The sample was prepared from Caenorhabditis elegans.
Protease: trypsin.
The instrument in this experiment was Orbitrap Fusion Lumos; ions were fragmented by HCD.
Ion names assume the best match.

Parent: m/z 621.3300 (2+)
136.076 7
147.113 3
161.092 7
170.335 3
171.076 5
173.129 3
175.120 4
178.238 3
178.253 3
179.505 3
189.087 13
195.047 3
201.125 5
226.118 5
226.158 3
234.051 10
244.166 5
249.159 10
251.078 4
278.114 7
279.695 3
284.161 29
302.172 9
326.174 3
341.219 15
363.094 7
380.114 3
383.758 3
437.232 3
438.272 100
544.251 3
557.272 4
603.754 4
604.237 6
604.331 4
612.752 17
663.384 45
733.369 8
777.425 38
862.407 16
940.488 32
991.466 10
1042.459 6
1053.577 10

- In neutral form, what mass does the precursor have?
  The m/z less the proton mass (1.00728), all multiplied by 2, is 1240.645 Da.

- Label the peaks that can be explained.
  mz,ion
147.113,y1
244.166,y2
341.219,y3
438.272,y4
663.384,y6
777.425,y7
940.488,y8
1053.577,y9
189.087,b2
302.172,b3
171.076,b2-H2O
284.161,b3-H2O
161.092,a2
173.129,SL-CO internal
201.125,SL internal
226.118,PQ internal
278.114,YN internal
136.076,immonium Y

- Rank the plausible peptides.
  TSLYNPQPPPK - 0.99

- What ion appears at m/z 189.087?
  m/z 189.087 = b2; the first 2 residues (TS), charge 1+.